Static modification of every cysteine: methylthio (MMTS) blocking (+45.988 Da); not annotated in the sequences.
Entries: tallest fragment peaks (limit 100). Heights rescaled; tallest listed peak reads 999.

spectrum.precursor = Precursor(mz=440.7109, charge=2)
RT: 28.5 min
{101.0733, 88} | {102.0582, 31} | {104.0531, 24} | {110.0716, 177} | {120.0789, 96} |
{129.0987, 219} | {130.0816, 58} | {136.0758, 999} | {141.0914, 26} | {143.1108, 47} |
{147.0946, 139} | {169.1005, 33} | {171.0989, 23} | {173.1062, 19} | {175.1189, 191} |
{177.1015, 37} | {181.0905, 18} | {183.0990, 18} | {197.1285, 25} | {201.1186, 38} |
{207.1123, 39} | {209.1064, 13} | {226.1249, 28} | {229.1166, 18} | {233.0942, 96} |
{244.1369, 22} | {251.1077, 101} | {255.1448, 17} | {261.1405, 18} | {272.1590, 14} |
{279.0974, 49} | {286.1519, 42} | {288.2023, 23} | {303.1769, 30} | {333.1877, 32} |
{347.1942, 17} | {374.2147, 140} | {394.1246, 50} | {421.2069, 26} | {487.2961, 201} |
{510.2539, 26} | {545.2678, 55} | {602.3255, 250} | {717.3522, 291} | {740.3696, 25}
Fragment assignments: y1 (175.12), y2 (303.18), y3 (374.21), y4 (487.30), y5 (602.33), y6 (717.35), b2 (279.10), b3 (394.12), y2-NH3 (286.15), int DL (229.12), immonium Y (136.08)
Putative peptide: YDDLAQR (confidence 0.99)
Chemical formula: C37H57N11O14
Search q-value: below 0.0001
Protein: Monoglyceride lipase (MGLL, A0A3Q2U9E5)
Position in protein: 69-75
Organism: Gallus gallus
Precursor neutral mass: 879.407 Da
Order taken from the database: none

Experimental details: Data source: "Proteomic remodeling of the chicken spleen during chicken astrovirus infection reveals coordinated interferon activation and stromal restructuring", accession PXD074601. Source organism: Gallus gallus. Recorded for this sample: strain: specific-pathogen-free White Leghorn; material: spleen; time: 4 days post-infection. The digesting enzyme was trypsin. The instrument was Q Exactive.